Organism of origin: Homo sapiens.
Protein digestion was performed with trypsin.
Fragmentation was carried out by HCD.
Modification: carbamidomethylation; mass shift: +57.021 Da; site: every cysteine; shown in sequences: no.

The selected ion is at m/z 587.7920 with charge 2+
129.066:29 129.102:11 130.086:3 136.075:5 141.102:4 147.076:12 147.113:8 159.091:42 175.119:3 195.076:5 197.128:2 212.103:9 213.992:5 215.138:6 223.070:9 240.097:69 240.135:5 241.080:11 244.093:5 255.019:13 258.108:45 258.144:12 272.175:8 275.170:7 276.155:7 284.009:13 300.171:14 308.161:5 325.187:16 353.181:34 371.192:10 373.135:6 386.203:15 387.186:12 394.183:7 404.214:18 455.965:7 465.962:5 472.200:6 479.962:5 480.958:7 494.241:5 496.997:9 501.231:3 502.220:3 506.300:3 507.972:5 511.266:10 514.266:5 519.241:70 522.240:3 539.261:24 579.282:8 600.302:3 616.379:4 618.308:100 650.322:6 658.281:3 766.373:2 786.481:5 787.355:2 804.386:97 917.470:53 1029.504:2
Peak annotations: 147.11 y(1) +K, 276.16 y(2) +Q[Deamidated], 404.21 y(3) +Q, 519.24 y(4) +D, 618.31 y(5) +V, 804.39 y(6) +W, 917.47 y(7) +L, 258.11 b(2) +EQ, 371.19 b(3) +L, 129.10 y(1)-H2O, 130.09 y(1)-NH3, 258.14 y(2)-H2O, 386.20 y(3)-H2O, 387.19 y(3)-NH3, 501.23 y(4)-H2O, 600.30 y(5)-H2O, 787.36 y(6)-NH3, 394.18 y(6)-NH3^2+, 514.27 y(8)-H2O^2+, 240.10 b(2)-H2O, 241.08 b(2)-NH3, 353.18 b(3)-H2O, 539.26 b(4)-H2O, 579.28 parent-NH3^2+, 244.09 int(DQ), 272.18 int(LW-CO), 300.17 int(LW), 373.14 int(DQQ[Deamidated]), 472.20 int(VDQQ[Deamidated]), 159.09 imm(W)
Candidate sequences:
1) EQLWVDQQ[Deamidated]K (85%)
2) EQLWVDQ[Deamidated]QK (15%)
The peaks do not settle the modification site.
Elemental formula: C52H79N13O18 | Theoretical neutral mass: 1173.5666 Da | Precursor mass error: +2.4 ppm | Share of listed intensity explained: 75% | Bonds covered: 7 of 8 | Protein match: Fidgetin-like protein 1 (FIGNL1, Q6PIW4) | Position in protein: 300-308 | Stretches of unproven order: E1-Q2